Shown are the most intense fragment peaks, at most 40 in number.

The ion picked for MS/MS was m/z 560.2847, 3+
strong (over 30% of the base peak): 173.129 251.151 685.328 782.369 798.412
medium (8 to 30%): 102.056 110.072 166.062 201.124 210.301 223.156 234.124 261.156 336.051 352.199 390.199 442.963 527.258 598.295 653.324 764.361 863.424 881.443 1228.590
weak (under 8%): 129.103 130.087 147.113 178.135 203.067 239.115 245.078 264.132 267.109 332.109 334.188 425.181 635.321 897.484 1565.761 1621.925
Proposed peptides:
#1 LHTVSDEVLSAHEGGK (confident, 99%)
Bond coverage: 13 of 15
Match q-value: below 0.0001
Protein's organism: Bacillus subtilis
Precursor neutral mass: 1677.832 Da
Stretches of unproven order: S5-D6
Peak assignments:
102.06 imm E
110.07 imm H
129.10 y_1-H2O
130.09 y_1-NH3
147.11 y_1
173.13 internal TV-CO
201.12 internal TV
203.07 internal SD
223.16 a_2
239.12 internal HT
245.08 internal DE
251.15 b_2
261.16 y_3
264.13 y_5++
267.11 internal HE
332.11 internal SDE
334.19 b_3-H2O
352.20 b_3
390.20 y_4
425.18 internal SAHE
527.26 y_5
598.30 y_6
635.32 b_6-H2O
653.32 b_6
685.33 y_7
764.36 b_7-H2O
782.37 b_7
798.41 y_8
863.42 b_8-H2O
881.44 b_8
897.48 y_9
1228.59 y_12
1565.76 y_15

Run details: The origin of the sample is Bacillus subtilis subsp. subtilis str. 168. Sample details: strain: 168. The protease used was trypsin. For these measurements the instrument was Q Exactive.